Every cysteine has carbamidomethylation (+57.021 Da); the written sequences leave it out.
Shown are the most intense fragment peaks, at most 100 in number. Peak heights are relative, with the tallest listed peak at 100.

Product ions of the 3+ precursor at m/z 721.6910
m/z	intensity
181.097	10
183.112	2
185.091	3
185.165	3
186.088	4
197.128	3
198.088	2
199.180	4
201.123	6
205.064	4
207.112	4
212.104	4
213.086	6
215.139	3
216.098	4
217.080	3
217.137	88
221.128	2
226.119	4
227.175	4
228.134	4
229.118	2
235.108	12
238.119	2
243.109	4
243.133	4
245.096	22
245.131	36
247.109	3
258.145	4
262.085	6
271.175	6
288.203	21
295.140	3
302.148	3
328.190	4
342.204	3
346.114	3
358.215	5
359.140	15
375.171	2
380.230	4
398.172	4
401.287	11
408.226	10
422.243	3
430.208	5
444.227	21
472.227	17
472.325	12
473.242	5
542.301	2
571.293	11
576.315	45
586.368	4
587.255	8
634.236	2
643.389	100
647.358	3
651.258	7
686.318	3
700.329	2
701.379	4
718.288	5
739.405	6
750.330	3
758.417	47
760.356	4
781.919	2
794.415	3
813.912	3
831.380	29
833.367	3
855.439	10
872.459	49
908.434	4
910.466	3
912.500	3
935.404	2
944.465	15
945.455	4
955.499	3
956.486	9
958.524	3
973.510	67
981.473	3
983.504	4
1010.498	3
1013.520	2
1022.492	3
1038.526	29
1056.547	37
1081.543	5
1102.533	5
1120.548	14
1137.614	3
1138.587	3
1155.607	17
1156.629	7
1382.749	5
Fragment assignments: 288.203 is y2, 401.287 is y3, 472.325 is y4, 586.368 is y5, 643.389 is y6, 758.417 is y7, 872.459 is y8, 973.510 is y9, 1120.548 is y10, 245.131 is b2, 358.215 is b3, 473.242 is b4, 831.380 is b8, 944.465 is b9, 271.175 is y2-NH3, 855.439 is y8-NH3, 955.499 is y9-H2O, 956.486 is y9-NH3, 1056.547 is y10-CH4SO, 1102.533 is y10-H2O, 1155.607 is y11-CH4SO, 1382.749 is y14-CH4SO, 217.137 is a2, 185.091 is internal-DP-CO, 186.088 is internal-NA, 198.088 is internal-TN-H2O, 199.180 is internal-LL-CO, 201.123 is internal-LD-CO, 205.064 is internal-M[+15.9949]G, 213.086 is internal-DP, 216.098 is internal-TN, 227.175 is internal-LL, 228.134 is internal-GGI, 229.118 is internal-LD, 243.109 is internal-GNA, 245.096 is internal-PM[+15.9949], 262.085 is internal-M[+15.9949]GG, 342.204 is internal-LLD, 359.140 is internal-PM[+15.9949]GG, 375.171 is internal-M[+15.9949]GGI, 571.293 is internal-PM[+15.9949]GGIV
Candidates, best first:
1. MLLDPM[+15.9949]GGIVM[+15.9949]TNDGNAILR, probability 99%
Precursor mass error: -1.0 ppm
Share of listed intensity explained: 69%
Cleavages seen: 14 of 19
Protein's organism: Homo sapiens
Order not shown by the fragments: M1-L2, P5-G8, L19-R20

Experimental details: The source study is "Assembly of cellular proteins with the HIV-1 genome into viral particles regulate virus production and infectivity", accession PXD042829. The analysed material came from Homo sapiens. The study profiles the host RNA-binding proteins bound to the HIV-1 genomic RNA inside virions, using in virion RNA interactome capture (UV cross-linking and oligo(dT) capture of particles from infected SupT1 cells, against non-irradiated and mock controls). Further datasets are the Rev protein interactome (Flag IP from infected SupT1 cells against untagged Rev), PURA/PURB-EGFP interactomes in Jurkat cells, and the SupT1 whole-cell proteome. Digestion of the proteins employed trypsin. Spectra were acquired on Q Exactive. Where isotope peaks gave a fragment's charge, it was converted to its singly charged m/z.